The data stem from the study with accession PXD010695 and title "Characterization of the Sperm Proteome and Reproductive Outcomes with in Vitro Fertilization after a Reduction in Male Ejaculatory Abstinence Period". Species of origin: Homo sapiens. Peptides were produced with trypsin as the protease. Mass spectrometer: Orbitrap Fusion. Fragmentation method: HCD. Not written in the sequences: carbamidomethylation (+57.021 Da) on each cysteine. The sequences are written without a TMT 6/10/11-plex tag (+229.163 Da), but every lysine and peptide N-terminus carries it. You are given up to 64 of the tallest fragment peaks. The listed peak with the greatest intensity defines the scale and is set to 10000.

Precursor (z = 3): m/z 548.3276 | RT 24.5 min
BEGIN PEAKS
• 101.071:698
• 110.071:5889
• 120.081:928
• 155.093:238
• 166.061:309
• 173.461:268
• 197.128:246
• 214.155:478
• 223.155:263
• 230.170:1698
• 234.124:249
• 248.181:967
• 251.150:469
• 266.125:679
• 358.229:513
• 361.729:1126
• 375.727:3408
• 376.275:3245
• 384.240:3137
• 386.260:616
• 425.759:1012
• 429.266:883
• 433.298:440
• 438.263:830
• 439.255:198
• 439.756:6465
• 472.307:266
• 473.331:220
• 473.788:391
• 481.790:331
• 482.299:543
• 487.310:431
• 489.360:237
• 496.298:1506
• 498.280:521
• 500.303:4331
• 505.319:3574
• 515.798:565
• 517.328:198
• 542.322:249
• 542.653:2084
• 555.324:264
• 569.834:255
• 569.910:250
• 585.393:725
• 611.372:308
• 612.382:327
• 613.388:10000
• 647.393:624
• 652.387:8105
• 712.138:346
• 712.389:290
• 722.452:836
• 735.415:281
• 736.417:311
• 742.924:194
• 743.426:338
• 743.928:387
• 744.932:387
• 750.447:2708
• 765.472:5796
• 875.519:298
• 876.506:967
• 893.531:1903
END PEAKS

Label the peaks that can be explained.
101.071 immonium Q, 110.071 immonium H, 120.081 immonium F, 223.155 internal-LH-CO, 230.170 intact tag, 251.150 internal-LH, 266.125 internal-HQ, 358.229 b1, 375.727 b5²⁺, 376.275 y1, 429.266 b2, 438.263 y5-H2O²⁺, 439.756 b6²⁺, 472.307 a3, 487.310 y2-H2O, 496.298 b7²⁺, 500.303 b3, 505.319 y2, 515.798 y6²⁺, 542.322 parent-H2O³⁺, 542.653 parent-NH3³⁺, 569.834 b8²⁺, 585.393 a4, 613.388 b4, 652.387 y3, 722.452 a5, 750.447 b5, 765.472 y4, 875.519 y5-H2O, 876.506 y5-NH3, 893.531 y5

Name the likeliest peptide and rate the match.
QAALHQLFEK
Probability: 99%